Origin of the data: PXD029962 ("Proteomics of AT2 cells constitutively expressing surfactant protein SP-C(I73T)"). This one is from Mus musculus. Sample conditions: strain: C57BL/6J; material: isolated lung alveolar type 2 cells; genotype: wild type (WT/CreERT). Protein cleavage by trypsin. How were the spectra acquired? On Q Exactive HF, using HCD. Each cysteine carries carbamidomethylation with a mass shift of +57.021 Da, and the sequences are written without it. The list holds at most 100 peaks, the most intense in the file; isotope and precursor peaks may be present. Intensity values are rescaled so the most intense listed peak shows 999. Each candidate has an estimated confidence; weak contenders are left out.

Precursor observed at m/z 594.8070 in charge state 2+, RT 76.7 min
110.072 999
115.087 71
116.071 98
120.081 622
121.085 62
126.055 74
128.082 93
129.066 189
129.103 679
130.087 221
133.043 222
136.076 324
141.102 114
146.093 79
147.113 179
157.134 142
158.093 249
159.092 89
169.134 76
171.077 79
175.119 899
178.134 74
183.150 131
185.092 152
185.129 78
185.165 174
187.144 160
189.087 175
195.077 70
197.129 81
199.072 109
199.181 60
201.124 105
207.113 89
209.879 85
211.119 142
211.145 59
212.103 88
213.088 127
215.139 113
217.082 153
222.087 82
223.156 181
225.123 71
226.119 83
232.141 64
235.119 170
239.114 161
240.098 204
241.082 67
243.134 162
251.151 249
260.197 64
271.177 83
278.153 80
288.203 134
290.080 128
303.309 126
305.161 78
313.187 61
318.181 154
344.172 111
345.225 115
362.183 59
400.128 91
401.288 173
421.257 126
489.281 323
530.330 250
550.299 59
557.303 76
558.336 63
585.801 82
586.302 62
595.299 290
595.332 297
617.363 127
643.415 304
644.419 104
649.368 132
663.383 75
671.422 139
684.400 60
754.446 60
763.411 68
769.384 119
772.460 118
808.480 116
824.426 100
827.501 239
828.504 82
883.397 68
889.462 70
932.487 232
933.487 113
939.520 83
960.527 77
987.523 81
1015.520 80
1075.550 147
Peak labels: 175.119 = y1 +R, 288.203 = y2 +L, 401.288 = y3 +L, 530.330 = y4 +E, 643.415 = y5 +L, 772.460 = y6 +E, 932.487 = y7 +C, 158.093 = y1-NH3, 271.177 = y2-NH3, 754.446 = y6-H2O, 239.114 = b2-H2O, 240.098 = b2-NH3, 400.128 = b3-NH3, 883.397 = b7-H2O, 585.801 = parent-H2O++, 133.043 = imm. C(cam), 586.302 = parent-H2O++ 13C, 644.419 = y5 13C, 933.487 = y7 13C
Sequence: QQCELELLR
Conf.: confident
Competing matches: -
Modified residues: only the fixed ones
Formula: C49H85N15O17S
Theoretical neutral mass: 1187.5969 Da
Matched intensity: 24%
Cleavages seen: 7 of 8
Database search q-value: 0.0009
Protein: Pericentrin (Pcnt, P48725)
Precursor neutral mass: 1187.599 Da